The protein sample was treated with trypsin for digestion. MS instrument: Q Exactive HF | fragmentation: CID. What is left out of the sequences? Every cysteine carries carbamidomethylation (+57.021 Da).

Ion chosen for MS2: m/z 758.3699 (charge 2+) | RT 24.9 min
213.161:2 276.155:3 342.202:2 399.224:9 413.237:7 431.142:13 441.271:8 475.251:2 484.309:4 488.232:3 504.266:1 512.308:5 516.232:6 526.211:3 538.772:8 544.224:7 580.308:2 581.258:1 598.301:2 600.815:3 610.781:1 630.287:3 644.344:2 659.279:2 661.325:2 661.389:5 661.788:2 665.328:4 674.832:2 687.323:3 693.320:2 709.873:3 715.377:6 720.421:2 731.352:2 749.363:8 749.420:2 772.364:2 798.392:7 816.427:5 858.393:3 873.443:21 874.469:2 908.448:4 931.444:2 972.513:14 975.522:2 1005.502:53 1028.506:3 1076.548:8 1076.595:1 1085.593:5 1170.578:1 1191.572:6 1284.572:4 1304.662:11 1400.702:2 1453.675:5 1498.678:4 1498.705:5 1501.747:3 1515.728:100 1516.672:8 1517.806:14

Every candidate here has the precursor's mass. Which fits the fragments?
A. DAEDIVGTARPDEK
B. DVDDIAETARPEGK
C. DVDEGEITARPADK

Answer: A
b and y ions matched in the spectrum: 14 for A, 1 for B and 1 for C.

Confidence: 99%
Matched peaks:
* 1515.728 = prec
* 873.443 = y8
* 972.513 = y9
* 431.142 = b4
* 749.363 = prec-H2O++
* 544.224 = b5
* 516.232 = a5
* 715.377 = y6
* 1085.593 = y10
* 816.427 = y7
* 665.328 = y12++
* 600.815 = y11++
* 1028.506 = b10
* 526.211 = b5-H2O
* 276.155 = y2
* 488.232 = y4
* 1400.702 = y13
* 644.344 = y5